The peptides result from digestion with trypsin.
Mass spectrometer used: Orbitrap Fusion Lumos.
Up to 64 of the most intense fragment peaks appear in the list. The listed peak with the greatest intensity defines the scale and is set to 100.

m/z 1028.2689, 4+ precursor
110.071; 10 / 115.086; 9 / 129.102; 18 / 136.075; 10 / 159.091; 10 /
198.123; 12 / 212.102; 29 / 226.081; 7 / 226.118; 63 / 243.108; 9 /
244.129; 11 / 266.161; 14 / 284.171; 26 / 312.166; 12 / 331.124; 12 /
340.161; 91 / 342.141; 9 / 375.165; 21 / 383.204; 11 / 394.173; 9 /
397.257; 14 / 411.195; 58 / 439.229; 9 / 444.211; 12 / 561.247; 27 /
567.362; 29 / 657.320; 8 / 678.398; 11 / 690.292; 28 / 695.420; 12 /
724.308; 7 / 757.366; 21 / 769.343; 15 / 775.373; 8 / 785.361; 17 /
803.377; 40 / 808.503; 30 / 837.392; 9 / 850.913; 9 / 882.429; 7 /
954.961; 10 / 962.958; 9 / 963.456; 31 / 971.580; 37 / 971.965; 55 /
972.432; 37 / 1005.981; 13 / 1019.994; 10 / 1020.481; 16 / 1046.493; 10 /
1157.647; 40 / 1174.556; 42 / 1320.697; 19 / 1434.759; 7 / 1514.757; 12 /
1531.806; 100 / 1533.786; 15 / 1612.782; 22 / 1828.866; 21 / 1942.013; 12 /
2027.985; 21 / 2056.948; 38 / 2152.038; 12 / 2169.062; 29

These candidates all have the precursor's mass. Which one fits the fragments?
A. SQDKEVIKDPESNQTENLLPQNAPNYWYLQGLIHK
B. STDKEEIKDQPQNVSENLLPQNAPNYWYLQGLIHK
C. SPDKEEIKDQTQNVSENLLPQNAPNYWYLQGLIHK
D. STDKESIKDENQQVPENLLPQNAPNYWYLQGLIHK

Option B.

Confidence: very strong
Assignments: y(2)+ +HK (284.171) | y(3)+ +I (397.257) | y(5)+ +GL (567.362) | y(6)+ +Q (695.420) | y(7)+ +L (808.503) | y(8)+ +Y (971.580) | y(9)+ +W (1157.647) | y(10)+ +Y (1320.697) | y(11)+ +N (1434.759) | y(12)+ +P (1531.806) | y(16)+ (1942.013) | b(5)+ (561.247) | b(6)+ +E (690.292) | b(7)+ +I (803.377) | b(9)+ +KD (1046.493) | b(10)+ +Q (1174.556) | b(13)++ +PQN (757.366) | b(14)+ +V (1612.782) | b(16)+ +SE (1828.866) | b(17)++ +N (971.965) | b(19)+ +LL (2169.062) | y(1)-H2O+ (129.102) | y(2)-H2O+ (266.161) | y(6)-NH3+ (678.398) | y(12)-NH3+ (1514.757) | b(7)-H2O+ (785.361) | b(17)-H2O++ (962.958) | b(17)-NH3++ (963.456) | b(18)-NH3++ (1019.994) | b(19)-NH3+ (2152.038) | internal-QP-CO (198.123) | internal-PN (212.102) | internal-QP (226.118) | internal-QN (243.108) | internal-DK (244.129) | internal-SEN (331.124) | internal-PQN (340.161) | internal-PNY (375.165) | internal-PQNV (439.229) | internal-SENL (444.211) | internal-PNYWY (724.308) | internal-PNYWYL (837.392) | imm(H) (110.071) | imm(Y) (136.075) | imm(W) (159.091)